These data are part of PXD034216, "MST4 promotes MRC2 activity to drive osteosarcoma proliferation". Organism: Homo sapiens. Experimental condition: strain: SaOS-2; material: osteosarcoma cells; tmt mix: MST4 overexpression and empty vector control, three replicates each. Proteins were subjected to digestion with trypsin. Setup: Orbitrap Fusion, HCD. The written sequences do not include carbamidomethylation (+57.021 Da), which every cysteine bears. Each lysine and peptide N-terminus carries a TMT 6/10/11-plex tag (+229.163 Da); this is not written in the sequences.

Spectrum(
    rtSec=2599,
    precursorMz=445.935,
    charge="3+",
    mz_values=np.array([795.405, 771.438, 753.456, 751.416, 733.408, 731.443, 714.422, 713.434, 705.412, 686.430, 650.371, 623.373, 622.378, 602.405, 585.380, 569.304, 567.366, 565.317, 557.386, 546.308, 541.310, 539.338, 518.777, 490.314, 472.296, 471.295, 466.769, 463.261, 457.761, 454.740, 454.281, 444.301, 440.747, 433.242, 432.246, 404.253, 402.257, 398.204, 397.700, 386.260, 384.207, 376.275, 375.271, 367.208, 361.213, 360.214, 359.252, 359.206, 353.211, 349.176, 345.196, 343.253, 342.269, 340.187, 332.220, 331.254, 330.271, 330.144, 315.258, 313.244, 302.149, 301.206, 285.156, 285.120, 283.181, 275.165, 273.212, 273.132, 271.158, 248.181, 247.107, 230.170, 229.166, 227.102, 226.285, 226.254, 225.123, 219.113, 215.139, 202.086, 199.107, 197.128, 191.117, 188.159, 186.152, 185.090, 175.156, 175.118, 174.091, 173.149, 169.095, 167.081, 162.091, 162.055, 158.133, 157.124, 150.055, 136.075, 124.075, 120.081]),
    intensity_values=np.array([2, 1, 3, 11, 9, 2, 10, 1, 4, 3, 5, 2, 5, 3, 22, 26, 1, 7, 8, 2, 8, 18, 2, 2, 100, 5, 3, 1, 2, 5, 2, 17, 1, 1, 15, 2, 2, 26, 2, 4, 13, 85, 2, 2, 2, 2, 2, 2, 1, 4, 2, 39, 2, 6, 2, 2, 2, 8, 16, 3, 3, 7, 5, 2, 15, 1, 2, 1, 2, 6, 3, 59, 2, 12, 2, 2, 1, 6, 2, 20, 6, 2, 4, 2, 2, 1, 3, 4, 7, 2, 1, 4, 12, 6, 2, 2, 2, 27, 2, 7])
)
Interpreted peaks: 376.275 = y1, 539.338 = y2, 622.378 = y3, 751.416 = y4, 343.253 = b1, 472.296 = b2, 585.380 = b3, 714.422 = b4, 359.252 = y1-NH3, 733.408 = y4-H2O, 367.208 = y4-H2O^2+, 454.281 = b2-H2O, 567.366 = b3-H2O, 315.258 = a1, 444.301 = a2, 557.386 = a3, 686.430 = a4, 219.113 = int(T(-h2o)Y-CO), 247.107 = int(T(-h2o)Y), 136.075 = Y immonium, 230.170 = cleaved tag
First choice: IELET(-h2o)YK
ID confidence: probable, 90%
Elemental formula: C57[13C]8H104N10[15N]2O17 | Calculated monoisotopic mass: 1334.7851 Da | Matched intensity: 56% | Bond coverage: 6 of 6 | Species: Homo sapiens | Order not fixed by the main ion series: none